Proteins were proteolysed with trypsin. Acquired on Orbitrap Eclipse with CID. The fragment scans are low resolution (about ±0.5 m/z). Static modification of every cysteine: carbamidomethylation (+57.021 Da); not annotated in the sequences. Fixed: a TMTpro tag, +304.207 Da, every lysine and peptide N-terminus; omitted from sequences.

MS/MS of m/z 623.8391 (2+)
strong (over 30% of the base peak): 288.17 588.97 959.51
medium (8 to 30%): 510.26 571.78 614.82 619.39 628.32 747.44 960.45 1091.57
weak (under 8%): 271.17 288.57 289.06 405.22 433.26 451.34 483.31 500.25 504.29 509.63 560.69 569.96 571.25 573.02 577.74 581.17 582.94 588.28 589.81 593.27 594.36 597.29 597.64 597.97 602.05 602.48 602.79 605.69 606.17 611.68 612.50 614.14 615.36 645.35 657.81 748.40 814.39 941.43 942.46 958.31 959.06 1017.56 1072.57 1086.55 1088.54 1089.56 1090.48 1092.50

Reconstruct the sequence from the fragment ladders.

From precursor m/z 623.8391 and charge 2+, the neutral mass comes to 1245.664 Da.

y ions: C-terminus first, starting mass water plus a proton (19.018):
y2 288.17: +269.15 = a gap that may be L/I + R (this step gives no order)
y4 500.25: +212.08 = a gap that may be D + P, or L/I + V (this step gives no order)
y5 571.25: +71.00 = A
y6 628.32: +57.07 = G
y ion 814.39: +186.07 = a gap that may be W, or A + D, or E + G, or S + V (this step gives no order)
From the last y ion up to MH+: 432.28 = Q with the terminal +304.21

b series, read from the N-terminus, starting from a proton (1.007):
b1 433.26: +432.25 = Q with the terminal +304.21
b2 504.29: +71.03 = A
b3 619.39: +115.10 = D
b ion 747.44: +128.05 = a gap that may be Q, or A + G (this step gives no order)
b ion 959.51: +212.07 = a gap that may be D + P, or L/I + V (this step gives no order)
b ion 1072.57: +113.06 = L/I
How far from the last b ion to MH+ minus water? 156.09 = R

Result: QADGA[212.07]LR, incomplete where a mass is shown. L stands for leucine or isoleucine, which have the same mass.

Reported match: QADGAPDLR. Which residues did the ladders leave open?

212.07 = PD (calculated 212.080)
Peptide mass: 1245.664 Da (calculated).

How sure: very strong, 99%
Fragment assignments:
m/z 959.51: b7
m/z 288.17: y2
m/z 614.82: precursor-H2O(2+)
m/z 747.44: b5
m/z 619.39: b3
m/z 960.45: b7 13C
m/z 628.32: y6
m/z 433.26: b1
m/z 483.31: y4-NH3
m/z 1072.57: b8
m/z 814.39: y8
m/z 271.17: y2-NH3
m/z 500.25: y4
m/z 571.25: y5
m/z 504.29: b2
m/z 748.40: b5 13C